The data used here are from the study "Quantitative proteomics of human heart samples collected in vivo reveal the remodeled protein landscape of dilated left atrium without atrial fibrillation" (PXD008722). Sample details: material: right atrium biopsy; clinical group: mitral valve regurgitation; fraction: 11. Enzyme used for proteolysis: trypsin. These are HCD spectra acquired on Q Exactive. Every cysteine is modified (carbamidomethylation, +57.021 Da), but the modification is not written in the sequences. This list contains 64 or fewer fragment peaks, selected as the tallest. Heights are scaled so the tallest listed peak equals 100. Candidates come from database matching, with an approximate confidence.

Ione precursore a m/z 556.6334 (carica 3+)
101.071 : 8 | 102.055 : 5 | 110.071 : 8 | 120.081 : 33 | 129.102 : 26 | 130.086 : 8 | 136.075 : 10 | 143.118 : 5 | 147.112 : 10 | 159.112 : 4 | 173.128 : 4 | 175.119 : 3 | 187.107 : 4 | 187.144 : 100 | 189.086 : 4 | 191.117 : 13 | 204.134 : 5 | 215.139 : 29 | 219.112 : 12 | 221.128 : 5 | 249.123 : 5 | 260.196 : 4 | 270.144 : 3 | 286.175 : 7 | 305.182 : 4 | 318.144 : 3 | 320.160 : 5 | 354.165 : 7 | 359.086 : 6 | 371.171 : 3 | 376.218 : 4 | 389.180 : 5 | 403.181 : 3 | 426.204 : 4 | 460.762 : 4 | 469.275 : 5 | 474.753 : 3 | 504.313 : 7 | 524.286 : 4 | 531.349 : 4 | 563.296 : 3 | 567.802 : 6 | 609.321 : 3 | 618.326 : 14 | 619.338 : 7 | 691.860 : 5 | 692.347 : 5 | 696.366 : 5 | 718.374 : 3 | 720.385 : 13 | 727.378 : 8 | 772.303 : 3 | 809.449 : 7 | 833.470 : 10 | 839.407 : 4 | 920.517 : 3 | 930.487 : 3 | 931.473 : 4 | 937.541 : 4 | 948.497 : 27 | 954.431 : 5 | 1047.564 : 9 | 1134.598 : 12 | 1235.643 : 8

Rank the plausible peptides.
  TLAFTSVDLTN(+0.98)KATGK, probability 99%

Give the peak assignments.
147.11 -> y1 +K | 204.13 -> y2 +G | 305.18 -> y3 +T | 376.22 -> y4 +A | 504.31 -> y5 +K | 619.34 -> y6 +N(+0.98) | 833.47 -> y8 +LT | 474.75 -> y9++ +D | 1047.56 -> y10 +V | 524.29 -> y10++ | 1134.60 -> y11 +S | 567.80 -> y11++ | 1235.64 -> y12 +T | 618.33 -> y12++ | 691.86 -> y13++ +F | 727.38 -> y14++ +A | 215.14 -> b2 +TL | 286.18 -> b3 +A | 720.39 -> b7 | 948.50 -> b9 +DL | 129.10 -> y1-H2O | 130.09 -> y1-NH3 | 187.11 -> y2-NH3 | 931.47 -> y9-NH3 | 609.32 -> y12-H2O++ | 718.37 -> y14-H2O++ | 930.49 -> b9-H2O | 187.14 -> a2 | 189.09 -> int(TS) | 191.12 -> int(AF-CO) | 219.11 -> int(AF) | 221.13 -> int(FT-CO) | 249.12 -> int(FT) | 320.16 -> int(AFT) | 403.18 -> int(TSVD) | 120.08 -> immonium F